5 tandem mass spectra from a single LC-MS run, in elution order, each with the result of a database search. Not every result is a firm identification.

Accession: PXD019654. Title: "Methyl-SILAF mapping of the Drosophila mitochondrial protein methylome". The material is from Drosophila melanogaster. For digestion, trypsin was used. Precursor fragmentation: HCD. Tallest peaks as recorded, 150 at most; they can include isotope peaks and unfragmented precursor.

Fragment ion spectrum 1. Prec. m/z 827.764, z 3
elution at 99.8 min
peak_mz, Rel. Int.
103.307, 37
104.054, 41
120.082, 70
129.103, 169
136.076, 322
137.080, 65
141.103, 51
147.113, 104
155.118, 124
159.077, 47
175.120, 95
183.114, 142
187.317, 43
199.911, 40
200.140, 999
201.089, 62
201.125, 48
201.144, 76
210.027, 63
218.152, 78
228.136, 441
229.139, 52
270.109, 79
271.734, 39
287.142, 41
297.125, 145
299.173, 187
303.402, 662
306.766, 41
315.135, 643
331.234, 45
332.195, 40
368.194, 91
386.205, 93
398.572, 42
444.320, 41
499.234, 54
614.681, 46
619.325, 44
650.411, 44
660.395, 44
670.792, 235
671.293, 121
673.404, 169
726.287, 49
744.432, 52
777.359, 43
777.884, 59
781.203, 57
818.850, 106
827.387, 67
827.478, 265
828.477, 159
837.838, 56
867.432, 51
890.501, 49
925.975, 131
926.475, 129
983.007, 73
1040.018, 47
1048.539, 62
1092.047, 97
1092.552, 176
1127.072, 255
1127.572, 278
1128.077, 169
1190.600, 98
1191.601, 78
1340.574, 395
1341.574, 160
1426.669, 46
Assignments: y1 +K at 147.113; y2 +A at 218.152; y3 +L at 331.234; y4 +L at 444.320; y6 +SE at 660.395; y17^2 at 925.975; y21^2 at 1127.072; b2 +NI at 228.136; b3 +A at 299.173; b4 +S at 386.205; y1-18 at 129.103; y2-17 at 201.125; b4-18 at 368.194; b5-18 at 499.234; a2 at 200.140; immonium M at 104.054; a2+i at 201.144; b2+i at 229.139; y17^2+i at 926.475; y21^2+i at 1127.572; y21^2+2i at 1128.077
Best hit: NIASMLGTSESDKKQTESELLAK isolated at M+1
Confidence: highly likely
Also possible: none in contention
Modifications: none
Explained intensity: 38%
Bond coverage: 9 of 22

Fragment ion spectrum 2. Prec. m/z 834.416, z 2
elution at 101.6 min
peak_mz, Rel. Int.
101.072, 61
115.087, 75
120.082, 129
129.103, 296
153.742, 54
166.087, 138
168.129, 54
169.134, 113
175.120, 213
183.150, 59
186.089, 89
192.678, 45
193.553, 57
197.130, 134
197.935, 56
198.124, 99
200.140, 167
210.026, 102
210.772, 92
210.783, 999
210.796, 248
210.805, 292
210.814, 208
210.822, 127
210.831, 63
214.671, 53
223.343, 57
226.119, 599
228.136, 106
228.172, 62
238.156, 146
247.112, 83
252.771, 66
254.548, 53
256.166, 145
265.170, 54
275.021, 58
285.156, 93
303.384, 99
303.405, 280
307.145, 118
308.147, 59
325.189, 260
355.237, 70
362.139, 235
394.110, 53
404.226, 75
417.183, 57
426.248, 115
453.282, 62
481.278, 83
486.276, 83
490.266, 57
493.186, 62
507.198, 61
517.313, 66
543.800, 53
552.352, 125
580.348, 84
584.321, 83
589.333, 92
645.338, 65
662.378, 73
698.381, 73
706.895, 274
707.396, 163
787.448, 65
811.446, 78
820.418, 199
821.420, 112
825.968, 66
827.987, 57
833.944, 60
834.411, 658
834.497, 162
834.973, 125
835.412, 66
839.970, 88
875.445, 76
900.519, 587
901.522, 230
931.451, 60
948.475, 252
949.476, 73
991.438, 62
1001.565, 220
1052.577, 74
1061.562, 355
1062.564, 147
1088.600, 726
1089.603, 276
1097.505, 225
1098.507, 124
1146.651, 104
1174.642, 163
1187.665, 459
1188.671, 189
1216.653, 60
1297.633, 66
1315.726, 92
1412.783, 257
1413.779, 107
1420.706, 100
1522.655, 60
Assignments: y1 +R at 175.120; y3 +TQ at 404.226; y4 +L at 517.313; y7 +SSE at 820.418; y8 +Q at 948.475; y9 +L at 1061.562; y10 +L at 1174.642; y12 +DM at 1420.706; b2 +VM(ox) at 247.112; b3 +D at 362.139; b4 +M at 493.186; y8-17 at 931.451; immonium Q at 101.072; y7+i at 821.420; y8+i at 949.476; y9+i at 1062.564
Best hit: VM(ox)DMLLQSSELTQR isolated at M+1
Confidence: highly likely
Also possible: none in contention
Modifications: oxidation on M2
Explained intensity: 15%
Bond coverage: 9 of 13

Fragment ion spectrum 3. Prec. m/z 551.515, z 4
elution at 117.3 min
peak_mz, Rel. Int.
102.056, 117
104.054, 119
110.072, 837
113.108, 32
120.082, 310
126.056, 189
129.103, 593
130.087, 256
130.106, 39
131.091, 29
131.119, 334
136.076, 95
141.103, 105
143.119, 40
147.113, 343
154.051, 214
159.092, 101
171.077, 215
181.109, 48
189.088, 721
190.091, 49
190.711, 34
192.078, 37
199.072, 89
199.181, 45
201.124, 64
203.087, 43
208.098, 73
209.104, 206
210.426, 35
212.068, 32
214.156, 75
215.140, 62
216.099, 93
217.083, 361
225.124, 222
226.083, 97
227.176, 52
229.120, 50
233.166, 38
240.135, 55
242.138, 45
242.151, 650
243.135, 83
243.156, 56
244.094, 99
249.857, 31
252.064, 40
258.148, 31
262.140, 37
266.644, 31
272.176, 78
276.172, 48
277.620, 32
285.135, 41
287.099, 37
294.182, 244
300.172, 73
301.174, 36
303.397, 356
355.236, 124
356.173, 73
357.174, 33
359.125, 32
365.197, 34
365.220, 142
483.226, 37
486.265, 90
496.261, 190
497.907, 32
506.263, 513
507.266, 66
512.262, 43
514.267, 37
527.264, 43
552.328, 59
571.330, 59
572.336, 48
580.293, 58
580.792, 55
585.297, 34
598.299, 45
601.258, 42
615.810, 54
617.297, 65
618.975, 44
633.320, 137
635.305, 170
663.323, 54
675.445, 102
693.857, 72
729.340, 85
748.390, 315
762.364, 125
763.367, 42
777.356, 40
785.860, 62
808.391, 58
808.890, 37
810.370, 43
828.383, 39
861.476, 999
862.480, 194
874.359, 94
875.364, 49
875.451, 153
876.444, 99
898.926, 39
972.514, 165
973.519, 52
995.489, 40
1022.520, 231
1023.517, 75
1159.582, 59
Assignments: y1 +K at 147.113; y2 +F at 294.182; y3 +A at 365.220; y4 +M at 496.261; y5 +H at 633.320; y6 +E at 762.364; y7 +L at 875.451; y8 +F at 1022.520; y9 +H at 1159.582; y9^2 at 580.293; y10^2 +A at 615.810; y12^2 +GV at 693.857; y14^2 +NN(deam) at 808.391; b2 +SE at 217.083; b8 at 874.359; b14^2 at 785.860; y1-18 at 129.103; y1-17 at 130.087; y2-18 at 276.172; b2-18 at 199.072; b14-17^2 at 777.356; a2 at 189.088; int(NN(deam)G) at 287.099; int(AHF) at 356.173; int(GVAH) at 365.197; int(HFLE) at 527.264; immonium E at 102.056; immonium M at 104.054; immonium H at 110.072; immonium F at 120.082; y1-18+i at 130.106; y1-17+i at 131.091; a2+i at 190.091; int(AHF)+i at 357.174; y9^2+i at 580.792; y6+i at 763.367; y14^2+i at 808.890; b8+i at 875.364; y8+i at 1023.517
Best hit: SENEKNN(deam)GVAHFLEHMAFK
Confidence: more likely than not
Also possible: SENEKN(deam)NGVAHFLEHMAFK (less likely)

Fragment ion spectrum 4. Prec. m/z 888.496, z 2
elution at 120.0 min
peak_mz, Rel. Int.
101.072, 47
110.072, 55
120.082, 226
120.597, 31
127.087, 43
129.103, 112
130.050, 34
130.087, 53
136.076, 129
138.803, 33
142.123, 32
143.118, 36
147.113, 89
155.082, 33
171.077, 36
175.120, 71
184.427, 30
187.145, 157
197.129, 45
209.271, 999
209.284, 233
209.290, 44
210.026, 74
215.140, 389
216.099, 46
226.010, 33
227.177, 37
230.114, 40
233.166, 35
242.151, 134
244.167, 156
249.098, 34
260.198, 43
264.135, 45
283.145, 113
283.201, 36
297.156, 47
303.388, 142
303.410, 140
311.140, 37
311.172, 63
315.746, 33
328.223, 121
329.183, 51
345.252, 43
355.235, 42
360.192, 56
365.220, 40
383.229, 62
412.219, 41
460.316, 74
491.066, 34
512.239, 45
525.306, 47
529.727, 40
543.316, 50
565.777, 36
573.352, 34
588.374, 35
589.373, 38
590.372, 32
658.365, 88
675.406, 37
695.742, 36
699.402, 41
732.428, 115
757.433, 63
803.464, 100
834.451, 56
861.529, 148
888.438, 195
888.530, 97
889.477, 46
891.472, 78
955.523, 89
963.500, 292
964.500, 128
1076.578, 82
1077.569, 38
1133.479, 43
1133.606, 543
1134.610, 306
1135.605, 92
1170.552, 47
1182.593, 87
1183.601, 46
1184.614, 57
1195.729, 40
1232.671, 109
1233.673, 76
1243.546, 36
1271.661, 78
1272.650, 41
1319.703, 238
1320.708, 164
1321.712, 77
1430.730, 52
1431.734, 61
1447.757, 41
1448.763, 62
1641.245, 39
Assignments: y1 +K at 147.113; y2 +L at 260.198; y4 +SL at 460.316; y6 +GA at 588.374; y7 +S at 675.406; y8 +G at 732.428; y9 +A at 803.464; y10 +C(cam) at 963.500; y11 +I at 1076.578; y12 +G at 1133.606; y13 +V at 1232.671; y14 +S at 1319.703; y15 +Q at 1447.757; b2 +TL at 215.140; b3 +I at 328.223; b5 +QS at 543.316; b7 +VG at 699.402; y1-18 at 129.103; y1-17 at 130.087; y15-17 at 1430.730; b2-18 at 197.129; b5-18 at 525.306; a2 at 187.145; int(AGS) at 216.099; int(IQS-18) at 311.172; int(IQS) at 329.183; int(LIQ) at 355.235; immonium Q at 101.072; y6+i at 589.373; y10+i at 964.500; y12+i at 1134.610; y12+2i at 1135.605; y13+i at 1233.673; y14+i at 1320.708; y14+2i at 1321.712; y15-17+i at 1431.734; y15+i at 1448.763
Best hit: TLIQSVGIC(cam)AGSGASLLK isolated at M+1
Confidence: almost certain
Also possible: none in contention
Modifications: carbamidomethylation on C9
Explained intensity: 45%
Bond coverage: 14 of 17

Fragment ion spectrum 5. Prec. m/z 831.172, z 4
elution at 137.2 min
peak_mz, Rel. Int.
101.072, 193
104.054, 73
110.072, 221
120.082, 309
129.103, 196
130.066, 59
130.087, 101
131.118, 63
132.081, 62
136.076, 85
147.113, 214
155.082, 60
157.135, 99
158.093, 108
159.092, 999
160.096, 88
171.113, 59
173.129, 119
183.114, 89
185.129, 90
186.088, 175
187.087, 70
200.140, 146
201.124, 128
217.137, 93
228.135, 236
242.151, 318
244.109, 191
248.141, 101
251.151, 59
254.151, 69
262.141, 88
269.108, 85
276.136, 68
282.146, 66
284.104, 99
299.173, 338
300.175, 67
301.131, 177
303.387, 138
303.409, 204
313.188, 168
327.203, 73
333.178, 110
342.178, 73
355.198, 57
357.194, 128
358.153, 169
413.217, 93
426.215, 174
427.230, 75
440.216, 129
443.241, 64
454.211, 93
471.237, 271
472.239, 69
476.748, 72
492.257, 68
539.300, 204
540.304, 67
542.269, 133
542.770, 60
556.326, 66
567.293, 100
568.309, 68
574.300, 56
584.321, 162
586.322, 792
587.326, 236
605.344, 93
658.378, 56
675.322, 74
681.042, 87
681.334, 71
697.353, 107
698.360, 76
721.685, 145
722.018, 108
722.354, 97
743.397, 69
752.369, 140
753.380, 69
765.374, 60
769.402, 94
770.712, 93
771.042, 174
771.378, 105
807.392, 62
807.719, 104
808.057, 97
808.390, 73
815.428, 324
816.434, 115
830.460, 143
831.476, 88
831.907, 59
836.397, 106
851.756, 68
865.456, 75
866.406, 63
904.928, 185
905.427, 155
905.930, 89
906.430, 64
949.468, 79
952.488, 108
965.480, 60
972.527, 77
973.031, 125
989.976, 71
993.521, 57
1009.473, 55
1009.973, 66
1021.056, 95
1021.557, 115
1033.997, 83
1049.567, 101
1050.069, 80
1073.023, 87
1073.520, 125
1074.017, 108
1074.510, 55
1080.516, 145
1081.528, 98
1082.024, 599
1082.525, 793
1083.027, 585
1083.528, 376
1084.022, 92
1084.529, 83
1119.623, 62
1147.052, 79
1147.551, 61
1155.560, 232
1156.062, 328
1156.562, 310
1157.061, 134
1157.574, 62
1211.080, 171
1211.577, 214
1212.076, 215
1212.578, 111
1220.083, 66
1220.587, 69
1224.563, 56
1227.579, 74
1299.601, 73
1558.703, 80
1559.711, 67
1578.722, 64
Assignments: y1 +K at 147.113; y2 +D at 262.141; y3 +A at 333.178; y6 +PGV at 586.322; y8 +TQ at 815.428; y9 +H at 952.488; y9^2 at 476.748; y10^2 +M at 542.269; y12 +TD at 1299.601; y14 +C(cam)V at 1558.703; y15^2 +L at 836.397; y16^2 +H at 904.928; y18^2 +GI at 989.976; y20^2 +PS at 1082.024; y20^3 at 721.685; y21^2 +F at 1155.560; y21^3 at 770.712; b2 +LG at 171.113; b3 +W at 357.194; b4 +N at 471.237; b5 +L at 584.321; b7 +NA at 769.402; y1-18 at 129.103; y1-17 at 130.087; y6-18 at 568.309; y7-17 at 697.353; y20-18^2 at 1073.023; y20-17^2 at 1073.520; y21-17^2 at 1147.052; y22-17^2 at 1211.080; b4-17 at 454.211; b5-17 at 567.293; b6-17 at 681.334; b7-17 at 752.369; b8-17 at 865.456; b9-17 at 993.521; a4 at 443.241; a5 at 556.326; int(PG) at 155.082; int(AL-28) at 157.135; int(NA-28) at 158.093; int(VT-28) at 173.129; int(VT-18) at 183.114; int(AL) at 185.129; int(NA) at 186.088; int(NL-28) at 200.140; int(VT) at 201.124; int(NL) at 228.135; int(LQ) at 242.151; int(GW) at 244.109; int(QF-28) at 248.141; int(IH) at 251.151; int(PGV) at 254.151; int(MH) at 269.108; int(QF) at 276.136; int(LNA) at 299.173; int(WN) at 301.131; int(ALQ) at 313.188; int(NLN) at 342.178; int(PSGI) at 355.198; int(GWN) at 358.153; int(NLNA) at 413.217; int(NALQ) at 427.230; int(PGVAD) at 440.216; int(PSGIH) at 492.257; int(PSGIHL) at 605.344; immonium Q at 101.072; immonium M at 104.054; immonium H at 110.072; immonium F at 120.082; immonium W at 159.092; immonium W+i at 160.096; int(LNA)+i at 300.175; b4+i at 472.239; y10^2+i at 542.770; y6+i at 587.326; y7-17+i at 698.360; y20^3+i at 722.018; y20^3+2i at 722.354; y21^3+i at 771.042; y21^3+2i at 771.378; y8+i at 816.434; y16^2+i at 905.427; y16^2+2i at 905.930; y16^2+3i at 906.430; y20-17^2+i at 1074.017; y20-17^2+2i at 1074.510; y20^2+i at 1082.525; y20^2+2i at 1083.027; y20^2+3i at 1083.528; y21-17^2+i at 1147.551; y21^2+i at 1156.062; y21^2+2i at 1156.562; y21^2+3i at 1157.061; y22-17^2+i at 1211.577; y22-17^2+2i at 1212.076; y22-17^2+3i at 1212.578; y14+i at 1559.711
Best hit: LGWNLNALQFPSGIHLC(cam)VTDMHTQPGVADK isolated at M+2
Confidence: almost certain
Also possible: none in contention
Modifications: carbamidomethylation on C17
Explained intensity: 78%
Bond coverage: 19 of 29